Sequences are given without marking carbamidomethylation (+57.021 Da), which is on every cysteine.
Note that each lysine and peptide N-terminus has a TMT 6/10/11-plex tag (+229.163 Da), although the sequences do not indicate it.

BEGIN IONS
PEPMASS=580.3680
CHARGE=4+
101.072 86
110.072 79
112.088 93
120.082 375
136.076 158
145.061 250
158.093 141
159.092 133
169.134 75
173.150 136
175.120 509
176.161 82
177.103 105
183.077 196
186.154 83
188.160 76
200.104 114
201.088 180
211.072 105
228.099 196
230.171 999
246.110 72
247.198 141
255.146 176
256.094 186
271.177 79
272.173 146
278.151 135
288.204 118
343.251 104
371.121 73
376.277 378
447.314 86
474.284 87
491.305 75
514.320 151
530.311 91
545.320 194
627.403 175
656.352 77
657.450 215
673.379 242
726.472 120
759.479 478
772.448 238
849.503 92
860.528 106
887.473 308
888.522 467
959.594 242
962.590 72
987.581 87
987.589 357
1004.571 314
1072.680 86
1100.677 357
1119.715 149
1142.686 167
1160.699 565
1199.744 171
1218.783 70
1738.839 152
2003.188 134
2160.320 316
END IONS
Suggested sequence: KGDEVIVLTGKDK, probability 99%
Modified residues: only the fixed ones | Theoretical neutral mass: 2317.4392 Da | Mass error: +1.6 ppm | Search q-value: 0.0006 | Observed mass: 2317.443 Da
Fragment assignments: 230.171: cleaved tag; 376.277: y1; 491.305: y2; 759.479: b3; 860.528: a4; 888.522: b4; 959.594: a5; 987.589: b5; 1072.680: a6; 1100.677: b6; 1119.715: y6; 1199.744: b7; 1218.783: y7

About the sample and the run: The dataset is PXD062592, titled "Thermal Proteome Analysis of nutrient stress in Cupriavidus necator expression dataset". This one is from Cupriavidus necator H16. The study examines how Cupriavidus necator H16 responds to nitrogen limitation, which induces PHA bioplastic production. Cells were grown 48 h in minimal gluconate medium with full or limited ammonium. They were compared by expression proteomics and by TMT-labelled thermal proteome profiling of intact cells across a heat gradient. Conditions of this sample: strain: H16; material: cells. Proteolytic enzyme: trypsin. Instrument = Q Exactive. Fragment m/z values are singly charged equivalents where a charge could be assigned, and as recorded otherwise.